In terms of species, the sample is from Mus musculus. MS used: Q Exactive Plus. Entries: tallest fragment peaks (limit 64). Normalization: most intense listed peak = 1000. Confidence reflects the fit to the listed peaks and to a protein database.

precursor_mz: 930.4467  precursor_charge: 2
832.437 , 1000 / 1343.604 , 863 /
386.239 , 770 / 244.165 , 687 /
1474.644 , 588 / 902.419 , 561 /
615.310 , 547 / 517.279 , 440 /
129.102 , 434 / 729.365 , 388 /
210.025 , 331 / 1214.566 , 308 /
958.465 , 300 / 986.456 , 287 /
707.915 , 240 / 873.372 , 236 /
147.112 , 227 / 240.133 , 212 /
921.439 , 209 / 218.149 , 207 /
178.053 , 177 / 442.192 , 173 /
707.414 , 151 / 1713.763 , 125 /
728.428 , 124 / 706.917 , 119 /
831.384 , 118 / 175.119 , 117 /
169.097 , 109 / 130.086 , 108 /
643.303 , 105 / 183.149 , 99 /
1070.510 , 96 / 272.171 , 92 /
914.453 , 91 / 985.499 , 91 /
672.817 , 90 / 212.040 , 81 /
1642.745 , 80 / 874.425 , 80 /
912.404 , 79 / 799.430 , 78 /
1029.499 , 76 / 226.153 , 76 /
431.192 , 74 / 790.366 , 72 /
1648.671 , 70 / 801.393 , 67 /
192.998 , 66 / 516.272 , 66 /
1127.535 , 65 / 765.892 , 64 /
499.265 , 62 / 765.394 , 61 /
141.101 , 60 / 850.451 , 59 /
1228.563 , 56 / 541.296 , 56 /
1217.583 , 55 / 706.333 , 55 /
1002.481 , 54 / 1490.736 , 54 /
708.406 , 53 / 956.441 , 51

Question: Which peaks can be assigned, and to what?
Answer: y1 +K (147.112), y2 +A (218.149), y4 +PA (386.239), y5 +M (517.279), y8 +GTD (790.366), y10 +PA (958.465), y11 +A (1029.499), y13 +ST (1217.583), y16++ +REV (801.393), b5 (643.303), b7 +ST (831.384), b8 +A (902.419), b10 +PA (1070.510), b11 +G (1127.535), b13 +TD (1343.604), b14 +M (1474.644), b16 +PA (1642.745), b17 +A (1713.763), y1-H2O (129.102), y1-NH3 (130.086), a5 (615.310), a8 (874.425), parent-H2O++ (921.439), internal-AP-CO (141.101), internal-AP (169.097), internal-APA (240.133), internal-PAGTD (442.192)

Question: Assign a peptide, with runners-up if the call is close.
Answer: [Acetyl]-SEREVSTAPAGTDMPAAK
Conf.: confident, 99%

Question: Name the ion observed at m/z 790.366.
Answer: m/z 790.366 represents y8, namely the last 8 residues (GTDMPAAK), charge 1+.

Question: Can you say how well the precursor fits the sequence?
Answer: Calculated m/z 930.4438 implies an error of +3.1 ppm.

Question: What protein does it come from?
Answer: Polycomb protein EED (Eed, Q921E6), residues 2 to 19.

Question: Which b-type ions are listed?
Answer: b5, b7, b8, b10, b11, b13, b14, b16 and b17.